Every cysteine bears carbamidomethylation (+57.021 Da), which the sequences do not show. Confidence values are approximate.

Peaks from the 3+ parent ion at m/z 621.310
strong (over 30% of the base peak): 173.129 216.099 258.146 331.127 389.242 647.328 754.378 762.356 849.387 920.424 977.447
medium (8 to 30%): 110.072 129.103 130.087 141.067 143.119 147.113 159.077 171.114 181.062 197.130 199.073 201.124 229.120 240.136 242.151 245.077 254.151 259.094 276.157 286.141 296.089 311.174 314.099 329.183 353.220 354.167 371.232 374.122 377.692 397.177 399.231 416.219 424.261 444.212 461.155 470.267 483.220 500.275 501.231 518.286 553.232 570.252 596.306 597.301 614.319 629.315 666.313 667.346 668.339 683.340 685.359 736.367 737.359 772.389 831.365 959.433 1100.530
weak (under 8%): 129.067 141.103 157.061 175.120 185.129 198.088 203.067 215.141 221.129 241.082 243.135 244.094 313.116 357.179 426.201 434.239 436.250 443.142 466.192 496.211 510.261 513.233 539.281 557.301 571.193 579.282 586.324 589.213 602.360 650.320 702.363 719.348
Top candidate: SQDIGLASLGASDEEIEK [near certain]
Formula: C77H128N20O33
Matched intensity: 74%
Cleavages seen: 16 of 17
From protein: Tyrosine 3-monooxygenase (TH, P07101)
Residues: 379-396
Taxon: Homo sapiens
Precursor neutral mass: 1860.908 Da
Order not shown by the fragments: S1-Q2
Annotation:
y1: 147.113
y2: 276.157
y3: 389.242
y4: 518.286
y5: 647.328
y6: 762.356
y7: 849.387
y8: 920.424
y9: 977.447
b2: 216.099
b3: 331.127
b4: 444.212
b5: 501.231
b6: 614.319
b7: 685.359
b8: 772.389
y1-H2O: 129.103
y1-NH3: 130.087
y2-H2O: 258.146
y3-H2O: 371.232
y4-H2O: 500.275
y5-H2O: 629.315
y9-H2O: 959.433
b2-H2O: 198.088
b2-NH3: 199.073
b3-H2O: 313.116
b3-NH3: 314.099
b4-H2O: 426.201
b5-H2O: 483.220
b6-H2O: 596.306
b7-H2O: 667.346
b8-H2O: 754.378
a4: 416.219
a6: 586.324
internal-GA: 129.067
internal-AS-H2O: 141.067
internal-IG-CO: 143.119
internal-AS: 159.077
internal-IG: 171.114
internal-SL-CO: 173.129
internal-LA: 185.129
internal-SL: 201.124
internal-SD: 203.067
internal-EI-CO: 215.141
internal-DI: 229.120
internal-EE-H2O: 241.082
internal-GLA: 242.151
internal-EI: 243.135
internal-QD: 244.094
internal-DE: 245.077
internal-EE: 259.094
internal-DIG: 286.141
internal-GLAS: 329.183
internal-QDI: 357.179
internal-DEE: 374.122
internal-SDEE: 461.155

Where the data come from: The sample was sourced from Homo sapiens. Method used for fragmentation: HCD.